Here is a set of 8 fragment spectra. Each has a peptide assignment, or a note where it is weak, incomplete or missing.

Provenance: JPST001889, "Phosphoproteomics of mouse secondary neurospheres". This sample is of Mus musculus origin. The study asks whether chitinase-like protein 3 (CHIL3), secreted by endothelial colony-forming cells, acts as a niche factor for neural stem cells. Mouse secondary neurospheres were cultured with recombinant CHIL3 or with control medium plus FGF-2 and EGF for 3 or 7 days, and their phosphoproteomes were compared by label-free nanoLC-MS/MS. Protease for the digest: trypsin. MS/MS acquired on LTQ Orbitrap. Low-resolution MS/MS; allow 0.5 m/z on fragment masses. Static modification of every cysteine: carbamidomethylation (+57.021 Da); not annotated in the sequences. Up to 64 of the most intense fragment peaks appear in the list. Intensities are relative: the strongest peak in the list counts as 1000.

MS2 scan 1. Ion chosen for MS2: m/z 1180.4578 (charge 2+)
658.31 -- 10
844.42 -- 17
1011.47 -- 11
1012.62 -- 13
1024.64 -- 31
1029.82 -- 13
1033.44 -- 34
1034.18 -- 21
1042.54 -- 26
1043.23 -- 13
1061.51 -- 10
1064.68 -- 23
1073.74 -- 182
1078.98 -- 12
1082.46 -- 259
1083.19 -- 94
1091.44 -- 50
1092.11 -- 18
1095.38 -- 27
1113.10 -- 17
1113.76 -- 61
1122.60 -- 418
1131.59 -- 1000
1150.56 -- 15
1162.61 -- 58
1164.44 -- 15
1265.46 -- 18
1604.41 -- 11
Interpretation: HTFS(ph)GVASVES(ph)SS(ph)GEAFHVGK
Match confidence: 25%
Other contenders: HTFSGVAS(ph)VES(ph)SS(ph)GEAFHVGK, 25%; HTFS(ph)GVASVESS(ph)S(ph)GEAFHVGK, 10%; HTFSGVAS(ph)VESS(ph)S(ph)GEAFHVGK, 10%; anything else, 30%
Assignments (top candidate):
| m/z | ion |
|---|---|
| 658.31 | y(6) |
| 844.42 | y(8) |
| 1011.47 | y(9) |
| 1095.38 | b(10) |
| 1131.59 | prec-H3PO4(2+) |
| 1164.44 | b(11)-H3PO4 |

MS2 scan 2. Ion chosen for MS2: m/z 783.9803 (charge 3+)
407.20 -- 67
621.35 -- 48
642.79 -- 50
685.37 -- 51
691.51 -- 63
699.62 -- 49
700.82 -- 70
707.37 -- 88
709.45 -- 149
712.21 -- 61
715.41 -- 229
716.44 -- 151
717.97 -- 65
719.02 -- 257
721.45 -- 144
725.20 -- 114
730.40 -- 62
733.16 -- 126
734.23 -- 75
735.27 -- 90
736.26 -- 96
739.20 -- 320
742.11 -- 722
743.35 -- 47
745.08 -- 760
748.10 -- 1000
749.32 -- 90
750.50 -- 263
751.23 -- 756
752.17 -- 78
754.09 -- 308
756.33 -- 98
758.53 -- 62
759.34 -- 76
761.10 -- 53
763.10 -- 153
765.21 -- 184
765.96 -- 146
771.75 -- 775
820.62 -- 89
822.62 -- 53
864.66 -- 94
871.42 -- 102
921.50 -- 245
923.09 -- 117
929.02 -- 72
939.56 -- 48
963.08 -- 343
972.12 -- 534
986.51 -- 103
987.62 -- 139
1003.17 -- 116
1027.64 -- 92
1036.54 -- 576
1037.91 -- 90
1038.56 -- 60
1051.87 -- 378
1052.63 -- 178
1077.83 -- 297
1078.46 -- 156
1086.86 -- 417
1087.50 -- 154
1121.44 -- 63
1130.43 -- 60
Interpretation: FSHS(ph)YLS(ph)DSDTEAKLTETSA with an M+1 precursor
Match confidence: 15%
Other contenders: FSHS(ph)YLSDS(ph)DTEAKLTETSA with an M+1 precursor, 15%; FS(ph)HSYLS(ph)DSDTEAKLTETSA with an M+1 precursor, 15%; FS(ph)HSYLSDS(ph)DTEAKLTETSA with an M+1 precursor, 10%; anything else, 45%
Assignments (top candidate):
| m/z | ion |
|---|---|
| 407.20 | y(4) |
| 621.35 | y(6) |
| 700.82 | b(11)(2+) |
| 725.20 | b(18)(3+) |
| 751.23 | prec-H3PO4(3+) |
| 754.09 | b(19)(3+) |
| 756.33 | b(12)-H2O(2+) |
| 765.21 | b(12)(2+) |
| 820.62 | y(8) |
| 921.50 | b(15)(2+) |
| 923.09 | b(16)-H3PO4(2+) |
| 963.08 | b(16)-H2O(2+) |
| 972.12 | b(16)(2+) |
| 987.62 | b(17)-H3PO4(2+) |
| 1027.64 | b(17)-H2O(2+) |
| 1036.54 | b(17)(2+) |
| 1037.91 | b(18)-H3PO4(2+) |
| 1086.86 | b(18)(2+) |
| 1121.44 | b(19)-H2O(2+) |
| 1130.43 | b(19)(2+) |

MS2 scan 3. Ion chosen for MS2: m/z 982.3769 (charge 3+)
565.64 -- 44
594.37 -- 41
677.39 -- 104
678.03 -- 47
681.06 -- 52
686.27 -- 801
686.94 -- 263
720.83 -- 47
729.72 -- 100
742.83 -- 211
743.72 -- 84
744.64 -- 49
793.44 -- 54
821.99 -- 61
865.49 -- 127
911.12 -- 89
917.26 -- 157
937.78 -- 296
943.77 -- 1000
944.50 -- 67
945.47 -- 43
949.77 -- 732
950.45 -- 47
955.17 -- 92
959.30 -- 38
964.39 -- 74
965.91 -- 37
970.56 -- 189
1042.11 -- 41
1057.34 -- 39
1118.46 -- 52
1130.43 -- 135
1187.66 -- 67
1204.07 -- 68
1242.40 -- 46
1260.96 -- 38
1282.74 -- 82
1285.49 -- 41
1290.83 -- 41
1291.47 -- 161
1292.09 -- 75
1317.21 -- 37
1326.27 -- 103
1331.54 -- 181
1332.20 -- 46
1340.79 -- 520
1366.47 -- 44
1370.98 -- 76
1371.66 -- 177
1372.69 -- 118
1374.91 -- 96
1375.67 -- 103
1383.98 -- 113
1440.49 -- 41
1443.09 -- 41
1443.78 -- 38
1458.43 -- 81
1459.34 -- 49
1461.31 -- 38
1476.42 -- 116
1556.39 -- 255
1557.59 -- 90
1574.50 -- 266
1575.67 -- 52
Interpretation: SRTLS(ph)QS(ph)S(ph)ESGTLPSGPPGHTM(ox)EVSC
Match confidence: 15%
Other contenders: SRT(ph)LS(ph)QSS(ph)ESGTLPSGPPGHTM(ox)EVSC, 10%; S(ph)RTLS(ph)QSS(ph)ESGTLPSGPPGHTM(ox)EVSC, 10%; SRT(ph)LSQS(ph)S(ph)ESGTLPSGPPGHTM(ox)EVSC, 5%; anything else, 60%
Assignments (top candidate):
| m/z | ion |
|---|---|
| 594.37 | y(11)(2+) |
| 677.39 | y(13)-H2O(2+) |
| 686.27 | y(13)(2+) |
| 742.83 | y(14)(2+) |
| 793.44 | y(15)(2+) |
| 821.99 | y(16)(2+) |
| 865.49 | y(17)(2+) |
| 949.77 | prec-H3PO4(3+) |
| 964.39 | y(19)-H3PO4(2+) |
| 1118.46 | b(9)-H3PO4 |
| 1130.43 | y(10) |
| 1285.49 | b(10)-H2O |
| 1291.47 | b(24)-H3PO4(2+) or b(23)(2+) |
| 1331.54 | b(24)-H2O(2+) |
| 1340.79 | b(24)(2+) |
| 1371.66 | y(13) |
| 1372.69 | y(13) isotope |
| 1383.98 | b(25)(2+) |
| 1461.31 | b(12) |
| 1476.42 | b(13)-H3PO4 |
| 1574.50 | b(13) |
| 1575.67 | b(13) isotope |

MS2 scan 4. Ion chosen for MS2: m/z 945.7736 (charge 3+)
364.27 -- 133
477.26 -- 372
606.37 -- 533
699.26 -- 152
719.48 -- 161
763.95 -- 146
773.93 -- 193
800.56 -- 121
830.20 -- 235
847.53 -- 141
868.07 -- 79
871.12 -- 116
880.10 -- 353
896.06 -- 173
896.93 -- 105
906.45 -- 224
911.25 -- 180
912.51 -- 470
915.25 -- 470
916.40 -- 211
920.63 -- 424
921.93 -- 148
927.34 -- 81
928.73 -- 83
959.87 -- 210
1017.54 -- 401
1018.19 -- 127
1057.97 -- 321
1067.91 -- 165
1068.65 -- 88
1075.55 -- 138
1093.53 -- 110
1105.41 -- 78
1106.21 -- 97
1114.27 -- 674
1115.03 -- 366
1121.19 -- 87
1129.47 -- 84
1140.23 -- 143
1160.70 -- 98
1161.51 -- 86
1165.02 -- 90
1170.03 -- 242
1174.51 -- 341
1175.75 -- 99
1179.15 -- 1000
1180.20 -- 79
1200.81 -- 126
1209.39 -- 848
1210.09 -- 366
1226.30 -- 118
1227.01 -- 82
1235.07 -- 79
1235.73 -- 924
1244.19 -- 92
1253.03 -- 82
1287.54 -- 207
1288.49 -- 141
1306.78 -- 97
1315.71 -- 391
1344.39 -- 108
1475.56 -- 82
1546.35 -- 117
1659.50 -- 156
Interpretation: EQASPGETDPQS(ph)PAAIVQDLLELCGK with an M+2 precursor
Match confidence: 99%
Other contenders: none close
Formula: C116H190N31O47PS
Share of listed intensity explained: 73%
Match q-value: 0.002
From protein: Ras-responsive element-binding protein 1 (Rreb1, Q3UH06)
Location: 1656-1681
Order taken from the database: E1-A3, S4-E7, P10-Q11, P13-A14, Q18-L20, G25-K26
Assignments:
| m/z | ion |
|---|---|
| 364.27 | y(3) |
| 477.26 | y(4) |
| 606.37 | y(5) |
| 699.26 | b(7) |
| 719.48 | y(6) |
| 763.95 | y(14)(2+) |
| 773.93 | b(15)(2+) |
| 830.20 | b(16)(2+) |
| 847.53 | y(15)(2+) |
| 880.10 | b(17)(2+) |
| 911.25 | y(16)(2+) or y(17)-H3PO4(2+) |
| 912.51 | prec-H3PO4(3+) |
| 915.25 | b(9) |
| 916.40 | b(9) isotope |
| 959.87 | y(17)(2+) |
| 1017.54 | y(18)(2+) |
| 1057.97 | b(20)(2+) |
| 1067.91 | y(19)(2+) |
| 1075.55 | y(9) |
| 1105.41 | b(21)-H2O(2+) |
| 1114.27 | b(21)(2+) |
| 1140.23 | b(11) |
| 1160.70 | y(22)-H3PO4(2+) or y(21)(2+) |
| 1170.03 | b(22)-H2O(2+) |
| 1174.51 | y(10) |
| 1179.15 | b(22)(2+) |
| 1209.39 | y(22)(2+) or b(12)-H3PO4 |
| 1235.73 | b(23)(2+) |
| 1244.19 | y(23)-H2O(2+) |
| 1253.03 | y(23)(2+) |
| 1287.54 | y(11) |
| 1306.78 | b(24)-H2O(2+) |
| 1315.71 | b(24)(2+) |
| 1475.56 | b(14) |
| 1546.35 | b(15) |
| 1659.50 | b(16) |

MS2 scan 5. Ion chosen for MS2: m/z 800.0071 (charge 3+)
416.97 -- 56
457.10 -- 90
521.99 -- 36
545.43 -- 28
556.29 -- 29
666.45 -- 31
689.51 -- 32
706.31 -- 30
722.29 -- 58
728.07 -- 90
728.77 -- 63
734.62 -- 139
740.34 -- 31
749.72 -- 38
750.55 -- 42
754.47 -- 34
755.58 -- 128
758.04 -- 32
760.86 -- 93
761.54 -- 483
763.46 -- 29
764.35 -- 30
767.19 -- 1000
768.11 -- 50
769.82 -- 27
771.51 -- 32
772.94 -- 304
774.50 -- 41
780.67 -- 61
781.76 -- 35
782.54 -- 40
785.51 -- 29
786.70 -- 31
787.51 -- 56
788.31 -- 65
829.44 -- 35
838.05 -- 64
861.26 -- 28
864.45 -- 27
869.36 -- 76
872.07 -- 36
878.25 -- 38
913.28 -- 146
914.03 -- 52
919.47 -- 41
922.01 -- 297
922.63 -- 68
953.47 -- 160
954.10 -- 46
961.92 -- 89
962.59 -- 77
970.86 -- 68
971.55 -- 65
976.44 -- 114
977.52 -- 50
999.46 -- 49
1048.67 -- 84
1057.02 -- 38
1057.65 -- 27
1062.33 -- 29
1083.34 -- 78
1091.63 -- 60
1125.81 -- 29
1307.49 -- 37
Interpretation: QRDLYRPLS(ph)SDDLDSVGDS(ph)V with an M+1 precursor
Match confidence: 30%
Other contenders: QRDLYRPLSS(ph)DDLDSVGDS(ph)V with an M+1 precursor, 30%; QRDLYRPLSSDDLDS(ph)VGDS(ph)V with an M+1 precursor, 25%; anything else, 15%
From protein: Isoform 2 of Serine/threonine-protein kinase DCLK1 (Dclk1, Q9JLM8-2)
Location: 344-363
Assignments (top candidate):
| m/z | ion |
|---|---|
| 457.10 | y(4) |
| 706.31 | b(11)(2+) |
| 728.07 | b(19)-H3PO4(3+) |
| 740.34 | y(7)-H2O |
| 760.86 | b(19)(3+) |
| 767.19 | prec-H3PO4(3+) |
| 771.51 | b(13)-H3PO4(2+) |
| 961.92 | b(16)-H2O(2+) |
| 1091.63 | b(19)-H3PO4(2+) |

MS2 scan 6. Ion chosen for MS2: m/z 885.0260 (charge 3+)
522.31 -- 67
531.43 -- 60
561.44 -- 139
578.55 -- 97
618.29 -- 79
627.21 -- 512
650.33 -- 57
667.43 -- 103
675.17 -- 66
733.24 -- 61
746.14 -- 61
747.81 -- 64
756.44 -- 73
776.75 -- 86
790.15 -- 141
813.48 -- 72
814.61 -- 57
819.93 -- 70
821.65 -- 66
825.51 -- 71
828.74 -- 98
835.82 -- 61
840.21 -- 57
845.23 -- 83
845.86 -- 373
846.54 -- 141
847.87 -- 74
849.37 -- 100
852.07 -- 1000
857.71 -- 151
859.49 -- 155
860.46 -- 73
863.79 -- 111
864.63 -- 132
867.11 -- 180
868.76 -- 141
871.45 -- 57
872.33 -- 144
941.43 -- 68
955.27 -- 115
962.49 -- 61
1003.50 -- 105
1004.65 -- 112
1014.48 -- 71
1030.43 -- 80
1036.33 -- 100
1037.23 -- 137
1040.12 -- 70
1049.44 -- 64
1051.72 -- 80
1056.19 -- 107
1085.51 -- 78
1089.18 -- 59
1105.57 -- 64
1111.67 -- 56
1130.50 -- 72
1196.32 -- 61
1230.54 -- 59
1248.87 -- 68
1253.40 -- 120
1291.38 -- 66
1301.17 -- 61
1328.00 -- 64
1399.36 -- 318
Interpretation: YAYFNGCSS(ph)PTAPLSPMS(ph)PPGYK with an M+1 precursor
Match confidence: 20%
Other contenders: YAYFNGCSS(ph)PTAPLS(ph)PMSPPGYK with an M+1 precursor, 20%; anything else, 60%
Assignments (top candidate):
| m/z | ion |
|---|---|
| 522.31 | y(9)(2+) |
| 561.44 | y(5) |
| 627.21 | y(11)(2+) |
| 756.44 | b(14)-H3PO4(2+) |
| 845.23 | y(15)(2+) |
| 852.07 | prec-H3PO4(3+) |
| 859.49 | y(7) |
| 860.46 | y(7) isotope |
| 1130.50 | b(9) |
| 1230.54 | b(11)-H3PO4 |
| 1253.40 | b(22)(2+) or y(11) |
| 1399.36 | b(12) |

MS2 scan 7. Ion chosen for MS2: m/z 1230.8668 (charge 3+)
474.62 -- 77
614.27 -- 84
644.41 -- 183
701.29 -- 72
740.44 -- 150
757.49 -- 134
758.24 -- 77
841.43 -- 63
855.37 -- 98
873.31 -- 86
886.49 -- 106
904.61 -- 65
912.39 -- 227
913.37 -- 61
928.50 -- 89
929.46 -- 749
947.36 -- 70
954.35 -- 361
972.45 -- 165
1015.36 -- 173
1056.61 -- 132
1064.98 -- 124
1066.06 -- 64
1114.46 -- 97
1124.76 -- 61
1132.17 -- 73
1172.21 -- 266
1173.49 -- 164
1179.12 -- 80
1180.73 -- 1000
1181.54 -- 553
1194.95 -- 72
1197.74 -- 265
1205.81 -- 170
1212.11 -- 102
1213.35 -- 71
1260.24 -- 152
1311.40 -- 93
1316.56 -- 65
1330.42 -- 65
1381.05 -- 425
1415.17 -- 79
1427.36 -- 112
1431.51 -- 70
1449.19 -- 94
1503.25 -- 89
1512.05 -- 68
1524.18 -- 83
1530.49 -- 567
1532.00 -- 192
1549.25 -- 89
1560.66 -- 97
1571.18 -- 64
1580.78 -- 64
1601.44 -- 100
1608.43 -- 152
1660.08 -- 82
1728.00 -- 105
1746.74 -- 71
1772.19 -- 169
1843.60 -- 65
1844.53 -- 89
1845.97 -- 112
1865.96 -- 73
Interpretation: ALENGEADEPSFS(ph)DPEDFVDDVSEEELLGDVLK with an M+1 precursor
Match confidence: 60%
Other contenders: ALENGEADEPS(ph)FSDPEDFVDDVSEEELLGDVLK with an M+1 precursor, 20%; ALENGEADEPSFSDPEDFVDDVS(ph)EEELLGDVLK with an M+1 precursor, 10%
From protein: Eukaryotic translation initiation factor 3 subunit B (Eif3b, Q8JZQ9)
Location: 131-163
Assignments (top candidate):
| m/z | ion |
|---|---|
| 614.27 | b(6) |
| 644.41 | y(6) |
| 740.44 | y(7)-NH3 |
| 757.49 | y(7) |
| 886.49 | y(8) |
| 912.39 | b(9)-NH3 |
| 913.37 | b(9)-NH3 isotope |
| 929.46 | b(9) |
| 1015.36 | y(9) |
| 1056.61 | b(19)-H2O(2+) |
| 1132.17 | y(20)(2+) |
| 1180.73 | b(21)(2+) |
| 1381.05 | y(24)(2+) |
| 1427.36 | b(13) |
| 1503.25 | y(26)(2+) |
| 1560.66 | y(14) |
| 1571.18 | b(28)-H2O(2+) |
| 1608.43 | b(29)(2+) |
| 1772.19 | b(32)(2+) |

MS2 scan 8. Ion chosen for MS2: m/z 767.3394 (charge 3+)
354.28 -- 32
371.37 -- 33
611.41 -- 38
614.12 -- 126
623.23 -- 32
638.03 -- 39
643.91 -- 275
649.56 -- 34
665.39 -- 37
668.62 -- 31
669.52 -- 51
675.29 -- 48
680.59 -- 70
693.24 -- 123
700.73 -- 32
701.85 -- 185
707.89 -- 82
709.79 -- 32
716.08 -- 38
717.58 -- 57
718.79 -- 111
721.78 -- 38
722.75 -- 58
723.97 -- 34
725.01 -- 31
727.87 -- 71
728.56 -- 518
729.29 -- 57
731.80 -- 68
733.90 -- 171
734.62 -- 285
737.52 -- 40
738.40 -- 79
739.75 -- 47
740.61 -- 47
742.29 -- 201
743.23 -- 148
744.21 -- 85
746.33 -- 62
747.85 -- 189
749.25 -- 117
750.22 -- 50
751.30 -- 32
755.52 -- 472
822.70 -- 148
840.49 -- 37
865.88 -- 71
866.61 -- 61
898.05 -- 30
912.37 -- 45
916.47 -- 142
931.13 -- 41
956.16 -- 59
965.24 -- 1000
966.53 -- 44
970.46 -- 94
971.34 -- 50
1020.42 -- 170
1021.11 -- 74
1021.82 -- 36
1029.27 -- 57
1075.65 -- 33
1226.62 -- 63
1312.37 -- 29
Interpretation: QNQPTSCVSAPASSETSRS(ph)PK with an M+1 precursor
Match confidence: 50%
Other contenders: QNQPTSCVSAPASS(ph)ETSRSPK with an M+1 precursor, 15%; QNQPTSCVSAPASSETS(ph)RSPK with an M+1 precursor, 15%; QNQPTSCVSAPAS(ph)SETSRSPK with an M+1 precursor, 10%
From protein: E3 SUMO-protein ligase RanBP2 (Ranbp2, Q9ERU9)
Location: 1587-1607
Assignments (top candidate):
| m/z | ion |
|---|---|
| 614.12 | y(11)(2+) |
| 643.91 | y(18)(3+) or y(13)-H3PO4(2+) |
| 649.56 | y(12)(2+) |
| 693.24 | y(13)(2+) or y(14)-H3PO4(2+) |
| 734.62 | prec-H3PO4(3+) |
| 742.29 | y(14)(2+) |
| 755.52 | y(6) |
| 822.70 | y(15)(2+) |
| 865.88 | y(16)(2+) |
| 916.47 | y(17)(2+) |
| 965.24 | y(18)(2+) |
| 1226.62 | y(11) |